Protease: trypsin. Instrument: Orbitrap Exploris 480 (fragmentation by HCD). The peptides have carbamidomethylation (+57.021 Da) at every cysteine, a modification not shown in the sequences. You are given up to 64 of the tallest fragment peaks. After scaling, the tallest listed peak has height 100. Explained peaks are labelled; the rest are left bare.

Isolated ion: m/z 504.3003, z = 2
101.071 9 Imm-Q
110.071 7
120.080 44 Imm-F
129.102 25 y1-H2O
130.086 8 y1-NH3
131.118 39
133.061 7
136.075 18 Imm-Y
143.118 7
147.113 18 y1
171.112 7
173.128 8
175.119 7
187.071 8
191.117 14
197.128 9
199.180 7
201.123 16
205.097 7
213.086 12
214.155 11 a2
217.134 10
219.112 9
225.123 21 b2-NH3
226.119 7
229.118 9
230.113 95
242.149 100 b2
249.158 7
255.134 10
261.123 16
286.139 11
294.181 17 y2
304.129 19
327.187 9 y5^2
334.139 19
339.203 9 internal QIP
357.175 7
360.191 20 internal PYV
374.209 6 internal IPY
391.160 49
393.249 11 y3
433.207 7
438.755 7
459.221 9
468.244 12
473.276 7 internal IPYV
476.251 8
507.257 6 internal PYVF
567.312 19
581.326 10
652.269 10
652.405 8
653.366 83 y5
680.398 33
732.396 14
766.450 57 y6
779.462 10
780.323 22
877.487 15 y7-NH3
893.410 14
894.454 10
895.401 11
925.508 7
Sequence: LQIPYVFK (0.99)
Modifications: none | Calculated monoisotopic mass: 1006.5852 Da | Mass error: +0.9 ppm | Matched intensity: 44% | Backbone bonds with an ion: 5 of 7 | Precursor neutral mass: 1006.586 Da | Order taken from the database: L1-Q2, P4-Y5